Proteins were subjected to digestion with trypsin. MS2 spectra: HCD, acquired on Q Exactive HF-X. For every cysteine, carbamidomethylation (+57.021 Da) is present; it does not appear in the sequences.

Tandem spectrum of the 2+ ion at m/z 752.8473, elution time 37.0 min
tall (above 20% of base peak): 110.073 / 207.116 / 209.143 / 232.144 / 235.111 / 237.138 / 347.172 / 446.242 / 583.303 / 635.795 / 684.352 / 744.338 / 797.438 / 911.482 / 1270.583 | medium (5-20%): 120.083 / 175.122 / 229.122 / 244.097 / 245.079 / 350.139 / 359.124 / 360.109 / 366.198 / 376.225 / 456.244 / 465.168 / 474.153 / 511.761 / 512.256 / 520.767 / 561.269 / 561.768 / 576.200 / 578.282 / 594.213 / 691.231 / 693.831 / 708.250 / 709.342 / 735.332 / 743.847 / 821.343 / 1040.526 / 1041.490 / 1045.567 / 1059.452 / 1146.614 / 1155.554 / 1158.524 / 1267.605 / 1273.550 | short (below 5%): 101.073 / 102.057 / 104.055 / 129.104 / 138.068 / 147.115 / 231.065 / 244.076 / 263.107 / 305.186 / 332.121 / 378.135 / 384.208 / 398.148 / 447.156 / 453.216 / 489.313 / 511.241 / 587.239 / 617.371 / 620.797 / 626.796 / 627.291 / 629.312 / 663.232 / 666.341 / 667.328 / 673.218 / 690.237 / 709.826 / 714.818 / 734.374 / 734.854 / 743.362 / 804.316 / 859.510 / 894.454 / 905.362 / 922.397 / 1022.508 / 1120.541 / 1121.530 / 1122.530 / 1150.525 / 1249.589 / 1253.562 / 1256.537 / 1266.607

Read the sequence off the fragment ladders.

The precursor at m/z 752.8473, charge 2+, has a neutral mass of 1503.680 Da.

The y ladder begins at 19.018 (water plus a proton) and is read from the C-terminus:
y1 175.122: +156.104 = R
y2 232.144: +57.022 = G
y3 347.172: +115.028 = D
y4 446.242: +99.070 = V
y5 583.303: +137.061 = H
y6 684.352: +101.049 = T
y7 797.438: +113.086 = L/I
y8 911.482: +114.044 = N
y9 1040.526: +129.044 = E
y10 1155.554: +115.028 = D
y11 1270.583: +115.029 = D
Going from the last y ion to the whole peptide (MH+): 234.10 = a gap (could be A + Y, or F + S, or H + P, in either order)

Series: b; read from: N-terminus; start: a proton (1.007):
b2 235.111: +234.104 = a gap (could be A + Y, or F + S, or H + P, in either order)
b3 350.139: +115.028 = D
b4 465.168: +115.029 = D
b5 594.213: +129.045 = E
b6 708.250: +114.037 = N
b7 821.343: +113.093 = L/I
b8 922.397: +101.054 = T
b9 1059.452: +137.055 = H
b10 1158.524: +99.072 = V
b11 1273.550: +115.026 = D
MH+ less water exceeds the last b ion by 213.13, corresponding to a gap (could be G + R, or N + V, in either order)

These singly charged ions give only part of the sequence: [234.104]DDENLTHVDGR. Each L may be isoleucine.

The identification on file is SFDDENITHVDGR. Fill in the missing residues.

- SF: calculated 234.100, observed 234.104
The peptide's calculated mass is 1503.659 Da.

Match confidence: secure
Fragment ions:
  232.144 y_2
  684.352 y_6
  207.116 a_2
  583.303 y_5
  237.138 int(HV)
  209.143 int(HV-CO)
  347.172 y_3
  911.482 y_8
  446.242 y_4
  235.111 b_2
  1270.583 y_11
  797.438 y_7
  110.073 imm. H
  635.795 y_11++
  744.338 p-NH3++
  1273.550 b_11
  743.847 p-H2O++
  578.282 y_10++
  350.139 b_3
  1040.526 y_9
  1155.554 y_10
  465.168 b_4
  520.767 y_9++
  708.250 b_6
  821.343 b_7
  120.083 imm. F
  456.244 y_8++
  576.200 b_5-H2O
  511.761 y_9-H2O++
  594.213 b_5
  691.231 b_6-NH3
  1059.452 b_9
  360.109 int(DDE)
  474.153 int(DDEN)
  359.124 int(DEN)
  175.122 y_1
  1158.524 b_10
  512.256 y_9-NH3++
  244.097 int(EN)
  245.079 int(DE)
  231.065 int(DD)
  102.057 imm. E
  447.156 b_4-H2O
  922.397 b_8
  263.107 int(FD)
  378.135 int(FDD)
  1253.562 y_11-NH3
  804.316 b_7-NH3
  1022.508 y_9-H2O
  666.341 y_6-H2O
  626.796 y_11-H2O++
  894.454 y_8-NH3
  905.362 b_8-NH3
  453.216 int(THVD)
  667.328 y_6-NH3